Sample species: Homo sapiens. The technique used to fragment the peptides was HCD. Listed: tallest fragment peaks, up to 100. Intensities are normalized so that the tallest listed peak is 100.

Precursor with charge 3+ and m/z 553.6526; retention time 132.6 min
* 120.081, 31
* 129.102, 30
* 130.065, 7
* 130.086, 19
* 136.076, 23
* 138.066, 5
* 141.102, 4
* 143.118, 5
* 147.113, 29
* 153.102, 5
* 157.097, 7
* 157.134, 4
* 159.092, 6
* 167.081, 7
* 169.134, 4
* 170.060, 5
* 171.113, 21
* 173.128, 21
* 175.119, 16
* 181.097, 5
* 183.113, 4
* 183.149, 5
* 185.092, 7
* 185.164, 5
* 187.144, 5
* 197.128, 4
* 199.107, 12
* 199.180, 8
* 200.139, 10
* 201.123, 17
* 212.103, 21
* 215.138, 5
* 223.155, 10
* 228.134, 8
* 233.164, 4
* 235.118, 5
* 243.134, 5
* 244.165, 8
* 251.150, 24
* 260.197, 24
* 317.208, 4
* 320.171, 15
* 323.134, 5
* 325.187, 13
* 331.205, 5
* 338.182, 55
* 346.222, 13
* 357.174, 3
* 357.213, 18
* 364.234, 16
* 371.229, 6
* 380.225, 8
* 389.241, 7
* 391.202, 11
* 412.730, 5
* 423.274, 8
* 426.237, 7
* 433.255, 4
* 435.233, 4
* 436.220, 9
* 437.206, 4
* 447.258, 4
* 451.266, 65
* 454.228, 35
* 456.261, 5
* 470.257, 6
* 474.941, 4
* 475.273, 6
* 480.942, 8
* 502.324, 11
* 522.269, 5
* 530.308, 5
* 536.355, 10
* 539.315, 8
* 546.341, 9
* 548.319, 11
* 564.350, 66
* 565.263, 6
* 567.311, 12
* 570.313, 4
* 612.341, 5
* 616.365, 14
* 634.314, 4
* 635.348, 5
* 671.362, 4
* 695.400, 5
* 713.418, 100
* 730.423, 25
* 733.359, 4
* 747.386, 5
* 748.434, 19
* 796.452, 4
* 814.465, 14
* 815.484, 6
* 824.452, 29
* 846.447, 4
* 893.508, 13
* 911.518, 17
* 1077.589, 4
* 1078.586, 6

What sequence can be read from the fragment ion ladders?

In neutral form, the 3+ precursor at m/z 553.6526 has a mass of 1657.936 Da.

In the y series, reading runs from the C-terminus and begins at water plus a proton (19.018):
y1 147.113: +128.095 = K
y2 260.197: +113.084 = L/I
y3 389.241: +129.044 = E
y4 502.324: +113.083 = L/I
y5 616.365: +114.041 = N
y6 713.418: +97.053 = P
y7 814.465: +101.047 = T
y8 911.518: +97.053 = P
Remainder from the last y ion to MH+: 747.43 = residues not identified by this step

From the N-terminus, the b series, with one proton (1.007) as its origin:
b2 201.123: +200.116 = a gap consistent with L/I + S, or T + V
b3 338.182: +137.059 = H
b4 451.266: +113.084 = L/I
b5 564.350: +113.084 = L/I
b7 748.434: +184.084 = a gap consistent with P + S

Result: (200.116 Da)HLL(184.084 Da)PTPNLELK, incomplete where a mass is shown. Each L may be isoleucine.

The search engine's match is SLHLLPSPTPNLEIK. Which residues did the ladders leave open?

SL accounts for the 200.116 gap (calc. 200.116).
PS accounts for the 184.084 gap (calc. 184.085).
Calculated mass 1657.940 Da; observed 1657.936 Da.

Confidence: high, 99%
Assigned peaks:
m/z 713.42: y6
m/z 564.35: b5
m/z 451.27: b4
m/z 338.18: b3
m/z 454.23: internal PNLE
m/z 129.10: y1-H2O
m/z 147.11: y1
m/z 730.42: b7-H2O
m/z 251.15: internal LH
m/z 260.20: y2
m/z 173.13: a2
m/z 171.11: internal PT-CO
m/z 212.10: internal PN
m/z 130.09: y1-NH3
m/z 748.43: b7
m/z 357.21: y6++
m/z 201.12: b2
m/z 911.52: y8
m/z 364.23: internal LHL
m/z 320.17: b3-H2O
m/z 616.37: y5
m/z 814.47: y7
m/z 325.19: internal PNL
m/z 893.51: y8-H2O
m/z 199.11: internal PT
m/z 567.31: internal PNLEI
m/z 502.32: y4
m/z 200.14: internal NL-CO
m/z 536.36: a5
m/z 223.16: internal LH-CO
m/z 546.34: b5-H2O
m/z 423.27: a4
m/z 228.13: internal NL
m/z 157.10: internal PS-CO
m/z 185.09: internal PS
m/z 426.24: internal TPNL
m/z 389.24: y3
m/z 167.08: internal PS-H2O
m/z 470.26: internal NLEI
m/z 371.23: y3-H2O
m/z 1078.59: y10-NH3
m/z 215.14: internal LE-CO
m/z 331.21: b6++
m/z 243.13: internal LE
m/z 456.26: y8++
m/z 181.10: internal PT-H2O
m/z 1077.59: y10-H2O
m/z 447.26: y8-H2O++
m/z 570.31: b11-H2O++
m/z 183.11: b2-H2O
m/z 433.26: b4-H2O
m/z 796.45: y7-H2O
m/z 357.17: internal NLE